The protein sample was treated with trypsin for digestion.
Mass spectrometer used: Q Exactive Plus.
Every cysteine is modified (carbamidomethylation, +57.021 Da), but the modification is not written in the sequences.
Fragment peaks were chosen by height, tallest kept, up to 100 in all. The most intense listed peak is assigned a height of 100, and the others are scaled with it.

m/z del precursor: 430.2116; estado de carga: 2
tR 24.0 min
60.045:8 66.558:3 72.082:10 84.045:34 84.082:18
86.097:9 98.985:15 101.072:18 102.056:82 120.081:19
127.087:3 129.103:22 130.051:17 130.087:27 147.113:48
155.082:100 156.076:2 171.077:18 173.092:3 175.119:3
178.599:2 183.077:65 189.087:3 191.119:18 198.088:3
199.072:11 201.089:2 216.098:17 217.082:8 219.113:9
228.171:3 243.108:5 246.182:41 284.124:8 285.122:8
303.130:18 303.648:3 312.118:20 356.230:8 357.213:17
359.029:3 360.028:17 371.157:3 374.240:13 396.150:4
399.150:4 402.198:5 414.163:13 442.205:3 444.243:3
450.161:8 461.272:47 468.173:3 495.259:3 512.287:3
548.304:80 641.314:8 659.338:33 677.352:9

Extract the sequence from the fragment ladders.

The neutral mass of the precursor (m/z 430.2116, 2+) is 858.409 Da.

For the y series, read from the C-terminus and start from water plus a proton (19.018):
y1 147.113: +128.095 = K
y2 246.182: +99.069 = V
y3 374.240: +128.058 = Q
y4 461.272: +87.032 = S
y5 548.304: +87.032 = S
y6 677.352: +129.048 = E
From the final y ion to the full peptide (MH+): 182.06 = a stretch that the mass alone does not identify

b series, read from the N-terminus, starting from a proton (1.007):
b(n) 183.077: +182.070 = a stretch that the mass alone does not identify
b(n) 312.118: +129.041 = E
b(n) 399.150: +87.032 = S

These steps get as far as <gap 182.070>ESSQVK, leaving the gaps open.

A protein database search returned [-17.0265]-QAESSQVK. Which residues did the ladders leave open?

[-17.0265]-QA weighs 182.069, for the gap of 182.070.
Its calculated mass is 858.408 Da, and the precursor gives 858.409.

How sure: very strong
Peak assignments: y1 = 147.113 | y2 = 246.182 | y3 = 374.240 | y4 = 461.272 | y5 = 548.304 | y6 = 677.352 | b2 = 183.077 | b3 = 312.118 | b4 = 399.150 | y1-H2O = 129.103 | y1-NH3 = 130.087 | y2-H2O = 228.171 | y3-H2O = 356.230 | y3-NH3 = 357.213 | y4-NH3 = 444.243 | y6-H2O = 659.338 | b5-H2O = 468.173 | a1 = 84.045 | a2 = 155.082 | a3 = 284.124 | a4 = 371.157 | internal AE-CO = 173.092 | internal ES-CO = 189.087 | internal SQ-H2O = 198.088 | internal ES-H2O = 199.072 | internal AE = 201.089 | internal SQ = 216.098 | internal ES = 217.082 | internal SSQ-H2O = 285.122 | internal SSQ = 303.130 | internal SSQV = 402.198 | imm(S) = 60.045 | imm(V) = 72.082 | imm(K-NH3) = 84.082 | imm(Q) = 101.072 | imm(E) = 102.056